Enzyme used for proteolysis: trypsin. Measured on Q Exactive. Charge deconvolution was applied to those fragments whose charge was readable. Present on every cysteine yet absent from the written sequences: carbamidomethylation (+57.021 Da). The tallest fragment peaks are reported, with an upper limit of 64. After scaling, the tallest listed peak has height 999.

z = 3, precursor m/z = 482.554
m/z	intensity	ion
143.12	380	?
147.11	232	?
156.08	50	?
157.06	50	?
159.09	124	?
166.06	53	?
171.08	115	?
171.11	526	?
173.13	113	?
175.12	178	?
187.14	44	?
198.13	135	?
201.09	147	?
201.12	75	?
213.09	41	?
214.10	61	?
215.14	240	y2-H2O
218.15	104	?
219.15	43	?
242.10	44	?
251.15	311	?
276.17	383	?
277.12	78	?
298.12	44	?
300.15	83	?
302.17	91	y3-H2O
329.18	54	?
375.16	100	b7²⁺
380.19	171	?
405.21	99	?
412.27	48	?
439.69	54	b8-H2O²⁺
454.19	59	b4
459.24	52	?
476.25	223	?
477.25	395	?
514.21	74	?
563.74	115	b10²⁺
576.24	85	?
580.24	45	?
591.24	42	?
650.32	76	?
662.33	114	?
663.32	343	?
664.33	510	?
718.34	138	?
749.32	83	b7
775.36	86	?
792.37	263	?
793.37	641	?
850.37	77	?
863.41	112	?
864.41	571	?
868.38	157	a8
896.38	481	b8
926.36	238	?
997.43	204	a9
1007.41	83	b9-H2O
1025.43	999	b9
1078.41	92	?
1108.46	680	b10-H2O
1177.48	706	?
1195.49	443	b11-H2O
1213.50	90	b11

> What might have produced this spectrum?
VGCHHGTFETSLT
Match probability: 99%
Lower-ranked matches: none

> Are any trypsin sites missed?
Zero missed sites.

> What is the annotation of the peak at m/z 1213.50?
m/z: 1213.50 | Ion: b11 | Description: the first 11 residues (VGCHHGTFETS), charge 1+

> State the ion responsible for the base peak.
That's b9 at m/z 1025.43, in other words the first 9 residues (VGCHHGTFE), charge 1+.

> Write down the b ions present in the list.
b4, b7, b8, b9, b10 and b11.